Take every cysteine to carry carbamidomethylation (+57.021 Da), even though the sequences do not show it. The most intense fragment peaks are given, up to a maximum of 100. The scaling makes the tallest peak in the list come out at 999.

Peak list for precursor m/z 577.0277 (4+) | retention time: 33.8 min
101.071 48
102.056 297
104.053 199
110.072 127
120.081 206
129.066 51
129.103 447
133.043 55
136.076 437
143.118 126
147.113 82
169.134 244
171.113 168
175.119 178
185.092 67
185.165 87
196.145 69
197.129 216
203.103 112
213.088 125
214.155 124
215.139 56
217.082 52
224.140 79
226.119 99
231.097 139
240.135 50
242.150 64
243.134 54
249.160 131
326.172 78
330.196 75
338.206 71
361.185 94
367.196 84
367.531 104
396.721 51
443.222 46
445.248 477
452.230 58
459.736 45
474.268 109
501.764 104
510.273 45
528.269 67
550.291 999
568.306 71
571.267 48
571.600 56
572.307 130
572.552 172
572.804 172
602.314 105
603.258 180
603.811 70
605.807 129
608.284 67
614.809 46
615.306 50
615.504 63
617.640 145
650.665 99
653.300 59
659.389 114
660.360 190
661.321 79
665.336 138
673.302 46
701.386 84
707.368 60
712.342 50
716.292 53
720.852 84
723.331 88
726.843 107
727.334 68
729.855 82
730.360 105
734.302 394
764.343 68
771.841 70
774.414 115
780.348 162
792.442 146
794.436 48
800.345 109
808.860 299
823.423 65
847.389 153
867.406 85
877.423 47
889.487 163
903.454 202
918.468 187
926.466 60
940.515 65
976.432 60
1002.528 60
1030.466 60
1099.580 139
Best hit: KEDTEMLETEPVEDGKLGER
Probability: 99%
Explained intensity: 37%
Observed mass: 2304.082 Da
Order not shown by the fragments: K1-E5, G15-K16, G18-E19
Interpreted peaks:
175.119	y1
361.185	y3
474.268	y4
659.389	y6
330.196	y6^2
774.414	y7
903.454	y8
452.230	y8^2
1002.528	y9
501.764	y9^2
1099.580	y10
550.291	y10^2
367.196	y10^3
614.809	y11^2
665.336	y12^2
729.855	y13^2
603.258	b5
734.302	b6
847.389	b7
976.432	b8
443.222	y8-H2O^2
605.807	y11-H2O^2
720.852	y13-H2O^2
240.135	b2-H2O
716.292	b6-H2O
326.172	internal-EPV
102.056	Imm-E
104.053	Imm-M
367.531	y10^3 isotope
615.306	y11^2 isotope
730.360	y13^2 isotope

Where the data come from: This one is from Homo sapiens. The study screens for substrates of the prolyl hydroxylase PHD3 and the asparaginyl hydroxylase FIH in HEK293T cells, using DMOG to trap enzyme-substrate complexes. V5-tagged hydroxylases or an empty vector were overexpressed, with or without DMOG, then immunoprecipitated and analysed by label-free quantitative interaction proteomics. Sample conditions: strain: HEK293T; medium: DMEM with 10% fetal calf serum and 2 mM glutamine; method: Q Exactive, HCD, label-free. Protease for the digest: trypsin. The peptide ions were fragmented by HCD.